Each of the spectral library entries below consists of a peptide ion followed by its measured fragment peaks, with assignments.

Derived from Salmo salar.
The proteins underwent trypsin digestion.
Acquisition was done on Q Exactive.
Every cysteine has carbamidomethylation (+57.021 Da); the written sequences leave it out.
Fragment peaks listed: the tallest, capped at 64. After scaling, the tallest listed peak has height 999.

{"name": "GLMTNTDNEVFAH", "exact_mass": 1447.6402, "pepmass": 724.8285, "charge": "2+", "mz": [156.077, 159.092, 183.149, 210.025, 227.115, 251.150, 257.132, 282.181, 293.113, 329.181, 343.161, 355.125, 374.182, 404.251, 426.185, 452.225, 473.250, 476.234, 518.266, 541.252, 564.281, 602.292, 605.305, 622.279, 636.293, 677.369, 693.320, 702.354, 716.340, 759.858, 772.379, 806.408, 824.389, 831.367, 847.320, 867.907, 890.488, 924.945, 932.409, 973.474, 1019.526, 1020.520, 1029.427, 1046.450, 1088.498, 1096.526, 1130.532, 1147.505, 1148.534, 1153.525, 1198.658, 1204.476, 1231.578, 1253.611], "y": [999, 382, 691, 373, 364, 375, 235, 128, 145, 135, 198, 75, 551, 70, 145, 163, 195, 68, 120, 139, 257, 125, 230, 186, 109, 349, 267, 430, 200, 131, 145, 257, 151, 211, 150, 695, 169, 379, 271, 125, 232, 274, 70, 198, 170, 149, 173, 164, 167, 69, 56, 51, 56, 46], "label": ["y1+", "", "", "", "y2+", "", "", "", "", "", "internal NEV", "", "y3+", "", "", "", "y4+", "", "", "", "", "y5+", "", "", "", "", "", "", "y6+", "", "", "", "", "y7+", "", "", "", "", "y8+", "", "", "", "y9-NH3+", "y9+", "", "", "", "y10+", "", "", "", "", "", ""]}
Assignment confidence: 99%

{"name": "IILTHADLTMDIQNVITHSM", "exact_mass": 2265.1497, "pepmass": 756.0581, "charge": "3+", "mz": [175.119, 199.180, 210.025, 217.135, 225.098, 227.175, 239.113, 243.109, 247.075, 326.145, 334.186, 337.113, 348.122, 351.203, 352.198, 354.140, 374.149, 405.177, 431.204, 439.229, 456.223, 457.184, 467.226, 474.285, 475.195, 538.259, 570.273, 578.367, 588.281, 606.303, 607.306, 612.818, 617.980, 649.405, 652.343, 676.343, 687.348, 713.866, 714.371, 734.387, 752.395, 763.378, 764.432, 784.325, 799.891, 801.392, 870.384, 877.518, 885.375, 899.435, 912.428, 960.553, 978.562, 991.483, 998.460, 1036.494, 1065.524, 1107.532, 1111.547, 1157.577, 1206.613, 1212.594, 1224.630, 1337.712], "y": [139, 653, 302, 147, 274, 326, 503, 289, 142, 124, 100, 118, 167, 108, 225, 425, 642, 119, 157, 137, 108, 179, 91, 174, 481, 200, 187, 108, 511, 61, 134, 101, 200, 237, 157, 50, 138, 135, 199, 235, 107, 110, 507, 176, 191, 346, 267, 443, 152, 199, 268, 385, 289, 50, 468, 207, 54, 195, 135, 60, 218, 126, 999, 122], "label": ["", "a2+", "", "", "internal HS", "b2+", "internal TH", "internal QN", "internal MD", "internal THS", "internal LTH-H2O", "", "internal TMD", "", "internal LTH", "", "y3+", "", "", "internal ITHS", "y8-H2O++", "y4-H2O+", "", "", "y4+", "", "y5-H2O+", "b5+", "y5+", "", "", "b11++", "", "b6+", "", "", "y6+", "", "", "", "", "", "b7+", "", "", "y7+", "", "b8+", "", "", "y8-NH3+", "b9-H2O+", "b9+", "", "", "", "", "", "", "", "b11-H2O+", "", "b11+", "b12+"]}
Assignment confidence: 99%

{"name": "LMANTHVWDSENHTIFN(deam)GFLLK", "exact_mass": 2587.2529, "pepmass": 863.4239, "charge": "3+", "mz": [159.091, 169.133, 175.119, 183.149, 209.139, 210.025, 217.137, 237.134, 245.131, 260.197, 316.169, 318.181, 338.180, 353.156, 373.280, 378.188, 385.079, 424.195, 433.206, 439.195, 448.383, 523.259, 531.260, 552.280, 577.369, 580.278, 586.831, 596.294, 617.350, 640.323, 651.294, 654.300, 668.315, 692.397, 709.309, 739.391, 745.403, 761.896, 767.388, 796.848, 801.842, 809.861, 810.857, 818.867, 839.470, 866.897, 875.405, 889.437, 941.952, 952.566, 961.495, 1003.498, 1029.998, 1035.471, 1053.594, 1068.493, 1095.004, 1108.998, 1130.513, 1136.871, 1165.575, 1179.562, 1275.618, 1398.602], "y": [387, 999, 381, 95, 110, 536, 902, 259, 562, 875, 75, 278, 125, 90, 254, 76, 137, 141, 109, 96, 89, 277, 110, 99, 859, 127, 250, 93, 92, 374, 118, 244, 577, 882, 109, 212, 368, 126, 712, 323, 144, 281, 288, 329, 712, 349, 272, 276, 145, 490, 262, 243, 249, 333, 589, 313, 311, 235, 245, 350, 287, 254, 101, 368], "label": ["immonium W", "", "", "", "internal HV-CO", "", "a2+", "internal HV", "b2+", "y2+", "b3+", "internal GFL", "internal THV", "internal NTH", "y3+", "", "", "internal ANTH", "internal IFN(deam)G", "", "", "", "b5+", "", "y5+", "", "y10-H2O++", "", "", "a6+", "b6-NH3+", "", "b6+", "y6+", "", "a7+", "", "", "b7+", "", "", "b14-H2O++", "", "b14++", "y7+", "b15-NH3++", "b15++", "", "", "", "", "", "", "", "y9+", "b9+", "", "", "", "", "", "", "", "b12+"]}
Assignment confidence: 99%